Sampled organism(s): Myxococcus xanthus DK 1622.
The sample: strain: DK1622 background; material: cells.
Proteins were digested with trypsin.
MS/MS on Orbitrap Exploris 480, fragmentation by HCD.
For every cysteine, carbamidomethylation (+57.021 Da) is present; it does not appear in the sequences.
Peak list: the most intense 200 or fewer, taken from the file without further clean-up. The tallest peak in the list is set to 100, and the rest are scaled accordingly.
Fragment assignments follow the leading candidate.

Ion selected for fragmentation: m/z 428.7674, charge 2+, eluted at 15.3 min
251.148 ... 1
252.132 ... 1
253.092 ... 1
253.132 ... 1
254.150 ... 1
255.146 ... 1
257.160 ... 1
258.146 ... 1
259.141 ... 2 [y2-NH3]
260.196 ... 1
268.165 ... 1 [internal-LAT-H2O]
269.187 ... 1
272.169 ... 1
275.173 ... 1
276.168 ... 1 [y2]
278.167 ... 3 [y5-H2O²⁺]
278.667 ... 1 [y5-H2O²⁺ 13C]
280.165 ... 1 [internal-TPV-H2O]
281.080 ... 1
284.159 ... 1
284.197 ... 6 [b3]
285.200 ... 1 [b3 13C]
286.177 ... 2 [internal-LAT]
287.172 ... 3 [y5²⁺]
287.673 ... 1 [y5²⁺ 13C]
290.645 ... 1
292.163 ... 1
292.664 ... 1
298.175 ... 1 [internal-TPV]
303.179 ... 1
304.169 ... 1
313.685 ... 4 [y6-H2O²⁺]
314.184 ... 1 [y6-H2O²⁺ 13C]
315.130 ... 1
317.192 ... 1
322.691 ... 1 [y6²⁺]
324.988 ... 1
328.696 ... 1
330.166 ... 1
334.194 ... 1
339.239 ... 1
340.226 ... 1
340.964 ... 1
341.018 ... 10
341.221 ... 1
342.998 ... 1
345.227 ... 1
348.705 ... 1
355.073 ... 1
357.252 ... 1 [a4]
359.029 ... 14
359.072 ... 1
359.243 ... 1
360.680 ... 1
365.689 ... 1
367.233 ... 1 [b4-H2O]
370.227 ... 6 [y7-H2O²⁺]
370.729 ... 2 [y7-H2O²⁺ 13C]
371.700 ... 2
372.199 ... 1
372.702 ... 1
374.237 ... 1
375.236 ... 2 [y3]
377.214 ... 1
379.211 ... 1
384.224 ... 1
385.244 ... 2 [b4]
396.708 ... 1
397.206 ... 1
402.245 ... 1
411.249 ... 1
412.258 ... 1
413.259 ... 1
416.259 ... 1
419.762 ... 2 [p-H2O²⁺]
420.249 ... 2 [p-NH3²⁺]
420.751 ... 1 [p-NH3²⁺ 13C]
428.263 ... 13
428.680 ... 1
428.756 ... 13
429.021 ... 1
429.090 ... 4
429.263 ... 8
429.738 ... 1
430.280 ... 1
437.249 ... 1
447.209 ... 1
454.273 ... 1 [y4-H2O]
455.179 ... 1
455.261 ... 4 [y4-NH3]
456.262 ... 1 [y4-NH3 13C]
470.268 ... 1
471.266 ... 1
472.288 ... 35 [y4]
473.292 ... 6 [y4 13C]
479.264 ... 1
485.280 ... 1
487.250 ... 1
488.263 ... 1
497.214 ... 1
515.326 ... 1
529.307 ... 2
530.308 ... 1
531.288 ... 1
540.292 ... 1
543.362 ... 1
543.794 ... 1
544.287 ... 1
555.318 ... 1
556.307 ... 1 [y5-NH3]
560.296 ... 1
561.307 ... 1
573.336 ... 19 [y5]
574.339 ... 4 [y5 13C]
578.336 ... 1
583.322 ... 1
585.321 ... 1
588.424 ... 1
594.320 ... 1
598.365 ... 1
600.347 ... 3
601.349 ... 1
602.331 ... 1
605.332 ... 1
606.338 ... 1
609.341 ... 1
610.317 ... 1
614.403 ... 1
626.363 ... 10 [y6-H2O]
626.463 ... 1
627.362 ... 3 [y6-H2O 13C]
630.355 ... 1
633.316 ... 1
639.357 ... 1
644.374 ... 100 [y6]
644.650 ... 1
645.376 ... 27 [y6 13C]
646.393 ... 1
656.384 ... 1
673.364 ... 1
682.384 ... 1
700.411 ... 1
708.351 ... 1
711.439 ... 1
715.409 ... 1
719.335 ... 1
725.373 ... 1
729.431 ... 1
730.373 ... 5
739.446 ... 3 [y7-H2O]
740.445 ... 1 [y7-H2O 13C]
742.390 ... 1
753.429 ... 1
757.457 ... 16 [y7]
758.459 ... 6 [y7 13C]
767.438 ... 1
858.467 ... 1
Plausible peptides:
1. VLATPVTR 99%
Modifications: none | Theoretical neutral mass: 855.5178 Da | Matched intensity: 69% | Protein: Dihydrolipoamide acetyltransferase component of pyruvate dehydrogenase complex (MXAN_4217, Q1D4N1) | Residues: 116-123 | Organism: Myxococcus xanthus | Precursor neutral mass: 855.520 Da | Stretches of unproven order: T7-R8